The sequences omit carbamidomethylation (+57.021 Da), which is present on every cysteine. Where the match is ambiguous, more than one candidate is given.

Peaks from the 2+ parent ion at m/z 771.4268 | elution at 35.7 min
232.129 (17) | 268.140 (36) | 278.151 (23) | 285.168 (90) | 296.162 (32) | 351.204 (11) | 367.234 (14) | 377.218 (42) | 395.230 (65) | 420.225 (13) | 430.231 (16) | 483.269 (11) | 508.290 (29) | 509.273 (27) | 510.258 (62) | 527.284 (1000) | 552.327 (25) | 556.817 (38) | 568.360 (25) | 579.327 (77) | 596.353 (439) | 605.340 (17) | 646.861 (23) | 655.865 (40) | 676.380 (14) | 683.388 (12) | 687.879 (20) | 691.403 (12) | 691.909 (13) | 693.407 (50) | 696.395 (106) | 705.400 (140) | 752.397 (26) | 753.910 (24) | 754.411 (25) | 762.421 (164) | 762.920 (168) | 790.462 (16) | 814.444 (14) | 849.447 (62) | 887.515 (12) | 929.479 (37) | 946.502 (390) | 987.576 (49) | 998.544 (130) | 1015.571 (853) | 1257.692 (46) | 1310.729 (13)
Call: QRPTLPPPQPPTVN, probability 99%
Formula: C69H112N20O20
Calculated mass: 1540.8362 Da
Precursor mass error: +1.9 ppm
Share of listed intensity explained: 95%
Backbone bonds with an ion: 11 of 13
Source protein: Rho GTPase-activating protein 44 (ARHGAP44, Q17R89)
Residues: 734-747
Order not fixed by the main ion series: Q1-R2, P3-T4
Peak assignments: 232.129 [y(2)]; 430.231 [y(4)]; 527.284 [y(5)]; 752.397 [y(7)]; 849.447 [y(8)]; 946.502 [y(9)]; 1257.692 [y(12)]; 285.168 [b(2)]; 483.269 [b(4)]; 596.353 [b(5)]; 693.407 [b(6)]; 790.462 [b(7)]; 887.515 [b(8)]; 1015.571 [b(9)]; 508.290 [b(9)^2+]; 556.817 [b(10)^2+]; 605.340 [b(11)^2+]; 1310.729 [b(12)]; 655.865 [b(12)^2+]; 705.400 [b(13)^2+]; 509.273 [y(5)-18]; 510.258 [y(5)-17]; 929.479 [y(9)-17]; 268.140 [b(2)-17]; 579.327 [b(5)-17]; 676.380 [b(6)-17]; 998.544 [b(9)-17]; 646.861 [b(12)-18^2+]; 696.395 [b(13)-18^2+]; 568.360 [a(5)]; 987.576 [a(9)]; 762.421 [p-18^2+]; 762.920 [p-17^2+]; 278.151 [int PPT-18]; 296.162 [int PPT]; 395.230 [int PPTV]; 420.225 [int PPPQ]

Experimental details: The sample was taken from Homo sapiens. Ions fragmented via HCD.